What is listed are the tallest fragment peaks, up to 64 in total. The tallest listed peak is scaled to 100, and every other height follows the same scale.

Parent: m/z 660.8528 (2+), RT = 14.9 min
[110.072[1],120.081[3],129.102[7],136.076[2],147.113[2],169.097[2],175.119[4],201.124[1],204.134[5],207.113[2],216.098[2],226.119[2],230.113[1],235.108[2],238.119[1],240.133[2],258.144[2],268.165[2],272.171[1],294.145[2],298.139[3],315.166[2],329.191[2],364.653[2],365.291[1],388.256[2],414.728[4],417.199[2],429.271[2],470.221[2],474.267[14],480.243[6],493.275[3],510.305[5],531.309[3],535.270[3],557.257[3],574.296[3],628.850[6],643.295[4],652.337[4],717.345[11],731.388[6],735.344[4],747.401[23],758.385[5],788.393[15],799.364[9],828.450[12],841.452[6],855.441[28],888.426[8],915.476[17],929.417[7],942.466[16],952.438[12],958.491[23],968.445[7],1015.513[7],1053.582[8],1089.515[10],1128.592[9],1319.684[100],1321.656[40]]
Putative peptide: KLNAM[Oxidation]PAVFEGK 90%
Molecular formula: C59H97N15O17S
Precursor mass error: +0.2 ppm
Intensity explained: 16%
Backbone bonds with an ion: 4 of 11
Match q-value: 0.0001
Organism: Chlamydomonas reinhardtii
Order not fixed by the main ion series: K1-M5, P6-V8, F9-E10
Fragment matches: 747.401 (y7) | 129.102 (y1-18) | 1015.513 (y10-64) | 480.243 (y4) | 841.452 (b8) | 628.850 (precursor-64^2+) | 510.305 (b5-64) | 204.134 (y2) | 652.337 (precursor-17^2+) | 574.296 (b5) | 120.081 (F immonium) | 315.166 (y3-18) | 147.113 (y1)

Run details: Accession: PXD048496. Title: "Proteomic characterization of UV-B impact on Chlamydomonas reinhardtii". The sample comes from Chlamydomonas reinhardtii. Sample conditions: material: cells, membrane-enriched pellet; treatment: control (UV-B blocked); time: 16 h; medium: High Salt Medium. Proteolysis: trypsin. Measurements were performed with Q Exactive HF as the instrument.